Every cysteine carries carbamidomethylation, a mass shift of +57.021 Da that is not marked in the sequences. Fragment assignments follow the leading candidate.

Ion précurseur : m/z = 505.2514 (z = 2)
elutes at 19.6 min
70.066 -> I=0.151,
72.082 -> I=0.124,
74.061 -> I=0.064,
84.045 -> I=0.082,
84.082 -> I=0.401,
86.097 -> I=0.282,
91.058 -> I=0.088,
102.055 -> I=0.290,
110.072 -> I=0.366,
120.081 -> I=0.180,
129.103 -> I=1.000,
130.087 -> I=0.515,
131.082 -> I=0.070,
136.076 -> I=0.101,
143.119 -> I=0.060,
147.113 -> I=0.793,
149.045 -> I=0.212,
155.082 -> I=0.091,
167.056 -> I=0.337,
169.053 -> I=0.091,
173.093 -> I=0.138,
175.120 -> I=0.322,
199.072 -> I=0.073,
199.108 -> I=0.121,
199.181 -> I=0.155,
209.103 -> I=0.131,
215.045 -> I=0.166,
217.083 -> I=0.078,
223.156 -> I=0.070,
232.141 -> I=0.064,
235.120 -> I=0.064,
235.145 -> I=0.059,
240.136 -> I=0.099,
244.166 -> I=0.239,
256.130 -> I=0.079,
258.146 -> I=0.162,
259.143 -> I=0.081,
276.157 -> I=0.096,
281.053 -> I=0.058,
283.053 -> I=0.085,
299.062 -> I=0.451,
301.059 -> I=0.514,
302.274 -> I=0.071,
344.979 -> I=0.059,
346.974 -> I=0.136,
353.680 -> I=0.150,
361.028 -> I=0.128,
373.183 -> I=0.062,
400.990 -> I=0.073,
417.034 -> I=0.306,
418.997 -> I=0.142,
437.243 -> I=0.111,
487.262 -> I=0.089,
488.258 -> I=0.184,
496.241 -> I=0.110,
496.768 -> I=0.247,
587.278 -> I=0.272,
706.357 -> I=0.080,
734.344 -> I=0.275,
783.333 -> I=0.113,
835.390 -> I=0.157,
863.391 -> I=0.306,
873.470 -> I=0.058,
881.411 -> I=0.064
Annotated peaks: {"y1": 147.11, "y2": 276.16, "b2": 173.09, "b5": 587.28, "b6": 734.34, "b7": 863.39, "y1-18": 129.10, "y1-17": 130.09, "y2-18": 258.15, "b2-18": 155.08, "a6": 706.36, "parent-18^2": 496.24, "Imm-T": 74.06, "Imm-E-18": 84.05, "Imm-K-17": 84.08, "Imm-E": 102.06, "Imm-F": 120.08}
Best candidate: ATREEFEK, 95%
Chemical formula: C43H68N12O16
Calculated mass: 1008.4876 Da
Share of listed intensity explained: 41%
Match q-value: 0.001
Protein's organism: Ectocarpus siliculosus
Precursor neutral mass: 1008.488 Da
Order not fixed by the main ion series: A1-T2, R3-E5

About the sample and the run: The origin of the sample is Ectocarpus siliculosus. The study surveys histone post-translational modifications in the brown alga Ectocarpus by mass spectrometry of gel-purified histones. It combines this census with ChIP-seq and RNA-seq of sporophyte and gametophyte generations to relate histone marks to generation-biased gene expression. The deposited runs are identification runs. Sample conditions: strain: Ec32; material: histones from isolated nuclei; extract: acid-extracted histones, SDS-PAGE gel band, protease digest. Enzymatic digestion was performed using trypsin. Instrument and fragmentation method: Q Exactive HF-X, HCD.